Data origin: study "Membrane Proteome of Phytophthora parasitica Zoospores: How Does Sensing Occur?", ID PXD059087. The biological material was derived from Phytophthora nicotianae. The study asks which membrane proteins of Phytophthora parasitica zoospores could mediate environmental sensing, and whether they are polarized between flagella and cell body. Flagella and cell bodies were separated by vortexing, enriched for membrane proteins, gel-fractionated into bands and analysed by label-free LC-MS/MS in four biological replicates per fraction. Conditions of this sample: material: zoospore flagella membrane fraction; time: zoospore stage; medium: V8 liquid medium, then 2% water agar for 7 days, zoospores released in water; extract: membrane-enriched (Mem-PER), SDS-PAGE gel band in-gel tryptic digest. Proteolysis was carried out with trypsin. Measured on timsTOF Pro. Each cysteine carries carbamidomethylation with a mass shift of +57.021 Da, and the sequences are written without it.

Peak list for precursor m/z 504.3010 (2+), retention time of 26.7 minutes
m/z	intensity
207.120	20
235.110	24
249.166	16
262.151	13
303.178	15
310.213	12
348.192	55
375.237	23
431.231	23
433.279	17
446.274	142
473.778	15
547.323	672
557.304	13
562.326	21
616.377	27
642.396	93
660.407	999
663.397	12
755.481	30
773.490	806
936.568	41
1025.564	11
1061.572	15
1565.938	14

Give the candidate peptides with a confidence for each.
#1 AYILTAISR | firm, 99%

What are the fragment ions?
b2 = 235.110; y2 = 262.151; b3 = 348.192; y3 = 375.237; y4 = 446.274; y5 = 547.323; b5 = 562.326; y6-H2O = 642.396; y6 = 660.407; y7-H2O = 755.481; y7 = 773.490

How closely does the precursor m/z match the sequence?
Expected m/z 504.2978; deviation +6.3 ppm.

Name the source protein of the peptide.
Eukaryotic translation initiation factor 3 subunit K (L916_15317, W2ICX3), residues 151 to 159; it is shared, with other genes numbering 1.

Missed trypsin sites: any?
No.